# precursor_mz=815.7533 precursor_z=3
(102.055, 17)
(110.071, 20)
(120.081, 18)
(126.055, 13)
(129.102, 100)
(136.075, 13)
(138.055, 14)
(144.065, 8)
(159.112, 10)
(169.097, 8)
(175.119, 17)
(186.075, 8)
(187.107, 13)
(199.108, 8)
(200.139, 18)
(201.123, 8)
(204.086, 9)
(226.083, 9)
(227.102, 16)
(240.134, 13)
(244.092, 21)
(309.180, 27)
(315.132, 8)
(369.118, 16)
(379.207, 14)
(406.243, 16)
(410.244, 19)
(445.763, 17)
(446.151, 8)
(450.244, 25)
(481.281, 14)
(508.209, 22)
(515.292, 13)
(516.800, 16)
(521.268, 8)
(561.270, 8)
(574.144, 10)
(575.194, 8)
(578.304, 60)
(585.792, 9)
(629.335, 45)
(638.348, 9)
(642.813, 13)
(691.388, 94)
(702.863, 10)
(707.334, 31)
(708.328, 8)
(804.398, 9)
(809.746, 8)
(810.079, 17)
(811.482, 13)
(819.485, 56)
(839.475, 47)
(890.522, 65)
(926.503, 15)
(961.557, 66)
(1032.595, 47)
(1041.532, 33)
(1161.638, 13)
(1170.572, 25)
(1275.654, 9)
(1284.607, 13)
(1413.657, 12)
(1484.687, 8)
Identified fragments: 175.119 = y1 +R | 379.207 = y3 +GF | 450.244 = y4 +A | 578.304 = y5 +Q | 691.388 = y6 +I | 819.485 = y7 +K | 410.244 = y7^2 | 890.522 = y8 +A | 445.763 = y8^2 | 961.557 = y9 +A | 481.281 = y9^2 | 1032.595 = y10 +A | 516.800 = y10^2 | 1161.638 = y11 +E | 638.348 = y12^2 +N | 702.863 = y13^2 +E | 187.107 = b2 +VS | 515.292 = b5 +ATR | 629.335 = b6 +N | 839.475 = b8 +PI | 926.503 = b9 +S | 1041.532 = b10 +D | 521.268 = b10^2 | 1170.572 = b11 +E | 585.792 = b11^2 | 1284.607 = b12 +N | 642.813 = b12^2 | 1413.657 = b13 +E | 707.334 = b13^2 | 1484.687 = b14 +A | 561.270 = y5-17 | 169.097 = b2-18 | 240.134 = b3-18 | 159.112 = a2 | 811.482 = a8 | 809.746 = parent-18^3 | 810.079 = parent-17^3 | 200.139 = int AK | 201.123 = int IS | 226.083 = int EN-18 | 244.092 = int EN | 315.132 = int NEA | 446.151 = int SDEN | 102.055 = immonium E | 120.081 = immonium F
Rank 1: VSATRNPISDENEAAAKIQAGFR
Match confidence: firm, 99%
Alternative assignments: none close
Modified residues: none
Monoisotopic mass: 2444.2408 Da
Share of listed intensity explained: 75%
Bond coverage: 17 of 22
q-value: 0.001
Measured neutral mass: 2444.238 Da
Order taken from the database: V1-S2, A3-R5, P7-I8, G21-F22

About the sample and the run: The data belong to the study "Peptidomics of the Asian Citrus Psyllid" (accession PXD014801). The sample originates from Diaphorina citri. Protease: none. Spectra from Orbitrap Fusion Lumos.